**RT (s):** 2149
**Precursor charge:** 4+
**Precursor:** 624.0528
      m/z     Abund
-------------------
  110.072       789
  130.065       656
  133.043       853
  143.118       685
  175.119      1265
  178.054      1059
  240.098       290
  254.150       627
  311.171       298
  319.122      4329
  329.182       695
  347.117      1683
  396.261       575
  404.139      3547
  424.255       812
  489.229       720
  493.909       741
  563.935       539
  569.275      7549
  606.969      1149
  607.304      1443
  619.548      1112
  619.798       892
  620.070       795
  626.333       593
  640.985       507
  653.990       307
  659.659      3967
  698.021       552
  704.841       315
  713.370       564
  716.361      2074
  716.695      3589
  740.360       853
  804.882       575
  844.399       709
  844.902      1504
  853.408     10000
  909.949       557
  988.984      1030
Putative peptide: C[Carbamidomethyl]WGIGTIPEAC[Carbamidomethyl]PVRGSEEYRR [90%]
Modifications: carbamidomethylation on C1 and carbamidomethylation on C11
Formula: C106H165N33O33S2
Calculated mass: 2492.1689 Da
Mass error: +5.3 ppm
Cleavages seen: 9 of 20
Precursor neutral mass: 2492.182 Da
Peak labels:
133.043,a1
175.119,y1
319.122,a2
329.182,int GIGT
347.117,b2
404.139,b3
493.909,y12^3
569.275,y14^3
606.969,y15^3
607.304,y15^3 M+1
619.548,precursor-H2O^4
619.798,precursor-NH3^4
659.659,y17^3
704.841,y11^2
716.361,y19^3
716.695,y19^3 M+1
740.360,y12^2
804.882,y13^2
844.399,y14-H2O^2
844.902,y14-NH3^2
853.408,y14^2
909.949,y15^2
988.984,y17^2

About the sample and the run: The sample was sourced from Homo sapiens. Experimental condition: strain: U2OS; material: cells; method: Q Exactive HF; fraction: F5. Peptides were produced with trypsin as the protease. The technique used to fragment the peptides was HCD.